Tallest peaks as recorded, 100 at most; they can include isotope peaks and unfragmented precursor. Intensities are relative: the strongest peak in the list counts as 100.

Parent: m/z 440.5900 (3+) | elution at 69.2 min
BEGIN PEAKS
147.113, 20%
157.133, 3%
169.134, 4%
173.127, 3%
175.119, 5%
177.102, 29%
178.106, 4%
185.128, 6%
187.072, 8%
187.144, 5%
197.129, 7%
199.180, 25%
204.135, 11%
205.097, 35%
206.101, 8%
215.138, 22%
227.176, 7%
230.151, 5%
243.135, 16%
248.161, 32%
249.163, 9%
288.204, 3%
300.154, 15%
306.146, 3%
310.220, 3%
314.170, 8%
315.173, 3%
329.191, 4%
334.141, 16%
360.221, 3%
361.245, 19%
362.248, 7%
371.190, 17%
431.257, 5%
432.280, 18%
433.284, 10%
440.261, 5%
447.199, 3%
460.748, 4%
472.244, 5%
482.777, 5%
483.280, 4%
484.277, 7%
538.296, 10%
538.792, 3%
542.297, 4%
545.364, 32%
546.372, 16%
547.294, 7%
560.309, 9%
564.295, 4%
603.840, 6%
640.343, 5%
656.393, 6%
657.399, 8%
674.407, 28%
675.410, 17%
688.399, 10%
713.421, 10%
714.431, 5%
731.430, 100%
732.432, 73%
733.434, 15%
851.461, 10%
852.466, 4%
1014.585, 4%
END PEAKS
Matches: {"LIELYKEAGVGK": "99%"}
Modified residues: none; Elemental formula: C61H102N14O18; Theoretical neutral mass: 1318.7497 Da; Mass error: -1.1 ppm; Explained intensity: 17%; Cleavages seen: 10 of 11; Taxon: Mus musculus; Observed mass: 1318.748 Da; Residues the ladder does not order: G9-V10
Peak identities:
147.113  y1
199.180  a2
204.135  y2
227.176  b2
360.221  y4
431.257  y5
482.777  y9++
483.280  y9++ 13C
538.296  y10-H2O++
542.297  y6-H2O
547.294  y10++
560.309  y6
603.840  y11++
688.399  y7
851.461  y8
852.466  y8 13C
Further peaks fit a co-eluting peptide: FGELALTK, 2+, precursor 439.75. Ions: b2 205.097, y2 248.161, b3 334.141, y3 361.245, y4 432.280, y5 545.364, y6 674.407, y7 731.430

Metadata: The sample was taken from Mus musculus. Protease used: trypsin. Instrument: Orbitrap Exploris 480; fragmentation: HCD.